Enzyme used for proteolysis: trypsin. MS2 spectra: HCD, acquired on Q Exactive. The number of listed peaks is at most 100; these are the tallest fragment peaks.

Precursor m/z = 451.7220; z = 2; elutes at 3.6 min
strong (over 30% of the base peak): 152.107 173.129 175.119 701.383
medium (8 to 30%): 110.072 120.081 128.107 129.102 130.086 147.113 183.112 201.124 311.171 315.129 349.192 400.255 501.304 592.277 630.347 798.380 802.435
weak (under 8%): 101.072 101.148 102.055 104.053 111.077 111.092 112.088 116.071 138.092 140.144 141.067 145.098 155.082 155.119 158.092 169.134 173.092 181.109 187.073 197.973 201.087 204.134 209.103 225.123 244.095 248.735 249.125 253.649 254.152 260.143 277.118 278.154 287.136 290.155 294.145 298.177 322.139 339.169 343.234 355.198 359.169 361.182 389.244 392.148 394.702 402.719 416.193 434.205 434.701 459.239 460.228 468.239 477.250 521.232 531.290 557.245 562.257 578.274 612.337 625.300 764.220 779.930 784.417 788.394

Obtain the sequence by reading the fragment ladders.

Precursor (2+) at m/z 451.7220: neutral mass 901.429 Da.

The y-ion series, read from the C-terminus, with a start of 19.018 (water plus a proton):
y1 147.113: +128.095 = K
y2 278.154: +131.041 = M
y3 349.192: +71.038 = A
y4 477.250: +128.058 = Q
y5 592.277: +115.027 = D
y 788.394: +196.117 = possibly P + V
Subtract the last y ion from the whole peptide (MH+): 114.04 = N

b ladder, read from the N-terminal end, beginning with a proton (1.007):
b 311.171: +310.164 = a gap, not read here
b 625.300: +314.129 = possibly Q + W
MH+ minus water minus the last b ion: 259.13 = possibly K + M

Combined: N<gap 196.117>DQAMK. These steps give only the mass of each gap.

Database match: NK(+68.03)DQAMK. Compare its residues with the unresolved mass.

Gap 196.117 -> K(+68.03) (196.121)
The whole peptide comes to 901.433 Da, against 901.429 measured.

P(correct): 99%
Explained peaks:
mz,ion
101.072,immonium Q
104.053,immonium M
129.102,y1-18
130.086,y1-17
147.113,y1
260.143,y2-18
278.154,y2
294.145,b2-17
311.171,b2
349.192,y3
394.702,y6(2+)
459.239,y4-18
460.228,y4-17
477.250,y4
592.277,y5
625.300,b5
788.394,y6